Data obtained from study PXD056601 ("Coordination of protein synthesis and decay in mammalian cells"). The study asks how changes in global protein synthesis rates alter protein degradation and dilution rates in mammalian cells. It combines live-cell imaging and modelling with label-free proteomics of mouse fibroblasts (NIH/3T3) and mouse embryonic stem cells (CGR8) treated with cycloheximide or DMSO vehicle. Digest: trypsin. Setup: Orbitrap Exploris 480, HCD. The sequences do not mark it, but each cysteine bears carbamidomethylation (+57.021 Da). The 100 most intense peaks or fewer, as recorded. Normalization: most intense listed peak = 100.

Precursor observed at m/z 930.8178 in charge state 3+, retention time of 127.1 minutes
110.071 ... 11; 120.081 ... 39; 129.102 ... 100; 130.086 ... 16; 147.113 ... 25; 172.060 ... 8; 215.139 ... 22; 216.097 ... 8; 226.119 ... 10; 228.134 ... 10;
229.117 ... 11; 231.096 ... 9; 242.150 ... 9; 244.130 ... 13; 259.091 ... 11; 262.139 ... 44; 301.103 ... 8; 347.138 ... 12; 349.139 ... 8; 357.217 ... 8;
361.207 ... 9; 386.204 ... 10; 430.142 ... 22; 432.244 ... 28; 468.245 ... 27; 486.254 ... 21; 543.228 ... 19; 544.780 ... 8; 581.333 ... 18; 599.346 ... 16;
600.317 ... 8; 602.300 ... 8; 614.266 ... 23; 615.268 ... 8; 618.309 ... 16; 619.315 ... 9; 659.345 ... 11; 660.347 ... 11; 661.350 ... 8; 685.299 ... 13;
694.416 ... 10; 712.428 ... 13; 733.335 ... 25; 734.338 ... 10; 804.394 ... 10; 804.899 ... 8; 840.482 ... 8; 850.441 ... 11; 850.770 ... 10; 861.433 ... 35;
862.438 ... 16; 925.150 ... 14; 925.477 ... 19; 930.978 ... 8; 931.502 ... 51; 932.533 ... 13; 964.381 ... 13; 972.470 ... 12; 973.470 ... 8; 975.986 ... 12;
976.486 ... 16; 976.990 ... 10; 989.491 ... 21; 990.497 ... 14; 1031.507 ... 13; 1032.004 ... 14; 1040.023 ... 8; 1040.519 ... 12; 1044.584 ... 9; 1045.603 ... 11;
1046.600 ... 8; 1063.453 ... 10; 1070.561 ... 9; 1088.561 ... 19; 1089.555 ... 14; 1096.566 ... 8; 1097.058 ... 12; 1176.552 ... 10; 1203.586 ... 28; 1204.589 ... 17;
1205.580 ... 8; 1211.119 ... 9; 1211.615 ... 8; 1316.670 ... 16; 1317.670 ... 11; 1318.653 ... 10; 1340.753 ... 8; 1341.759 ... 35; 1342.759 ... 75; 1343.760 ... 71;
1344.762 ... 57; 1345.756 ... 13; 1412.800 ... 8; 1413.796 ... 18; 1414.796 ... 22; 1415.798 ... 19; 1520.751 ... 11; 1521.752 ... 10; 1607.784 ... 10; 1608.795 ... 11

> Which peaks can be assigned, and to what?
y1-H2O 129.102
y2 262.139
imm(F) 120.081
y8 861.433
y4 432.244
y11 1203.586
b4-H2O 468.245
y1 147.113
y7 733.335
a2 215.139
b4 486.254
y9 989.491
p-NH3 3+ isotope 925.477
y10 1088.561
b5-H2O 581.333
y11 isotope 1204.589
b5 599.346
y6 618.309
y8 isotope 862.438
y18 2+ isotope 976.486
y1-NH3 130.086
y12 1316.670
p-NH3 3+ 925.150
y19-NH3 2+ isotope 1032.004
y9 isotope 990.497
y10 isotope 1089.555
b6 712.428
y19-NH3 2+ 1031.507
y2-H2O 244.130
y9-NH3 972.470
y19 2+ isotope 1040.519
y18 2+ 975.986
y12 isotope 1317.670
y15 isotope 1608.795
internal-DL 229.117
y14 1520.751
b6-H2O 694.416
y15 2+ 804.394
y7 isotope 734.338
y14 isotope 1521.752
y15 1607.784
y18 2+ 2nd isotope 976.990
internal-VQ 228.134
internal-TE 231.096
y3 361.207
y6 isotope 619.315
internal-LQ 242.150
b9 1070.561
y15 2+ isotope 804.899
y20 2+ 1096.566
y9-NH3 isotope 973.470
y10 2+ 544.780
y19 2+ 1040.023
b7 840.482
y11 2+ 602.300

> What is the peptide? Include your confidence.
ELKDLLQTELSGFLDVQKDADAVDK (secure, 99%)

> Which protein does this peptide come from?
Protein S100-A1 (S100a1, P56565), residues 33 to 57.